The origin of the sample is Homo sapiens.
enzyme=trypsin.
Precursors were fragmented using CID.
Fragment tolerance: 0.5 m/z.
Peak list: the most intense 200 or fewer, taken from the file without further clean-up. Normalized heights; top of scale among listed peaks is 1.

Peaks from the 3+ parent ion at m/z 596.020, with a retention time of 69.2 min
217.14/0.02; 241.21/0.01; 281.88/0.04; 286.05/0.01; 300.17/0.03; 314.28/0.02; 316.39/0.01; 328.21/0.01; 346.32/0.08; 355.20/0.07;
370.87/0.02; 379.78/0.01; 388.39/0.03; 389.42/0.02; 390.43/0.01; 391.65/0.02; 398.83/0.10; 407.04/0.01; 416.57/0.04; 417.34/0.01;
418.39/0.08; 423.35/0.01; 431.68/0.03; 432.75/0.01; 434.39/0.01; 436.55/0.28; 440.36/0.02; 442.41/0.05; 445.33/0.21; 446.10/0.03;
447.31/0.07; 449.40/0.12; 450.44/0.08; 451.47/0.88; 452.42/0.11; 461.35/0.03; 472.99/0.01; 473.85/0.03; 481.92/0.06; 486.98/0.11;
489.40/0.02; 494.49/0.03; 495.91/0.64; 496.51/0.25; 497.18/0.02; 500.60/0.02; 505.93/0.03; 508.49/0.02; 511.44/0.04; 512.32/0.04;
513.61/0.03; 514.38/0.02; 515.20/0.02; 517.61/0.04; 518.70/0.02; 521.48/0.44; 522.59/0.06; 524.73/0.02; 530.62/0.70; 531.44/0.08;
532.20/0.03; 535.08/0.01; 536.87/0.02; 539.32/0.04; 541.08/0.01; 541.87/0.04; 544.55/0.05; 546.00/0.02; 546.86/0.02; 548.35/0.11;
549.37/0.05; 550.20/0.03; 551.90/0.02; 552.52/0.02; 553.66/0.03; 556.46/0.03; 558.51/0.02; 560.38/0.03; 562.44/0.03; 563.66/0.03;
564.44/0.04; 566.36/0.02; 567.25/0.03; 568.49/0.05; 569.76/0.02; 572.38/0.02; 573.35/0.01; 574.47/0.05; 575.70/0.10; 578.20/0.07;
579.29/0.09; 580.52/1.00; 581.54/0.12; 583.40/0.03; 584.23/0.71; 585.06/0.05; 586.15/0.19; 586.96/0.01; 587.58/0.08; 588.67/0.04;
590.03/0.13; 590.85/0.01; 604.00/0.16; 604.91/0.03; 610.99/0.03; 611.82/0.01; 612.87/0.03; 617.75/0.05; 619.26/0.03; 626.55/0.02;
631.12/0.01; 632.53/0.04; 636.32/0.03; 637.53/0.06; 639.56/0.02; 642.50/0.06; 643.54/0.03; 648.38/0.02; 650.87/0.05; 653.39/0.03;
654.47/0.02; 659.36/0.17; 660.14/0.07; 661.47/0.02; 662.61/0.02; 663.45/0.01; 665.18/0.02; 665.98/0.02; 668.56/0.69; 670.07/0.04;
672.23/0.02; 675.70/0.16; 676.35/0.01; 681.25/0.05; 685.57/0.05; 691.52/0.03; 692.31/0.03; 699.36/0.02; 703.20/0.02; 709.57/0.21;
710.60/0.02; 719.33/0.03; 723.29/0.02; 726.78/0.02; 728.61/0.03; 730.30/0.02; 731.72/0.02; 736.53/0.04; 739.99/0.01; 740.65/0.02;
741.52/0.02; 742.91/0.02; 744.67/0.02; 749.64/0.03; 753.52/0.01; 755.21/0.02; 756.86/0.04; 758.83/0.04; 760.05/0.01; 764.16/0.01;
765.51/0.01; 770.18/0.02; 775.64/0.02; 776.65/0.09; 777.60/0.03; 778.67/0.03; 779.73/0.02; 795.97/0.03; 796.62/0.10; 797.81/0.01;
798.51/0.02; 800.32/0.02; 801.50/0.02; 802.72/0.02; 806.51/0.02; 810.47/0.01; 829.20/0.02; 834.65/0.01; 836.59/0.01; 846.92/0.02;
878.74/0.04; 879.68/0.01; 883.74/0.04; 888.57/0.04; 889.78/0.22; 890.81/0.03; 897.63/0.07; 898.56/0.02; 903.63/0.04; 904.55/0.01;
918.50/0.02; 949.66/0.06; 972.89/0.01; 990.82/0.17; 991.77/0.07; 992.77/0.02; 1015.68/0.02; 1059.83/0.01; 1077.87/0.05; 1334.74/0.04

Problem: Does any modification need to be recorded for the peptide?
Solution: Yes, this peptide carries a TMTpro tag on the N-terminus and a TMTpro tag on K11.

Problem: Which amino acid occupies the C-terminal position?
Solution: Lysine, K.

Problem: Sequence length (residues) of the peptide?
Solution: It has 11 residues.

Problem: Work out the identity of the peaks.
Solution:
451.47: y1
580.52: y2
709.57: y3
796.62: y4
398.83: y4^2
897.63: y5
449.40: y5^2
418.39: b1
675.70: b4
776.65: b5
889.78: b6
445.33: b6^2
990.82: b7
495.91: b7^2
1077.87: b8
604.00: b9^2
668.56: b10^2
691.52: y3-H2O
436.55: b6-H2O^2
486.98: b7-H2O^2
530.62: b8-H2O^2
452.42: y1 iso1
581.54: y2 iso1
710.60: y3 iso1
777.60: b5 iso1
797.81: y4 iso1
890.81: b6 iso1
898.56: y5 iso1
991.77: b7 iso1

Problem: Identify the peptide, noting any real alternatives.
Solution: (+304.21)-LLGSTLTSEEK(+304.21)
Confidence: very high
Alternative assignments: none

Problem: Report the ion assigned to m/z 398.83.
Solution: The signal at m/z 398.83 is annotated y4^2: the last 4 residues (SEEK), charge 2+.

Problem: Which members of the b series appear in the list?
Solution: b1, b4, b5, b6, b7, b8, b9 and b10.

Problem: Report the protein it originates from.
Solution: Actin-related protein 5 (ACTR5, Q9H9F9), residues 284 to 294.

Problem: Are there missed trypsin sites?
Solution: No, none.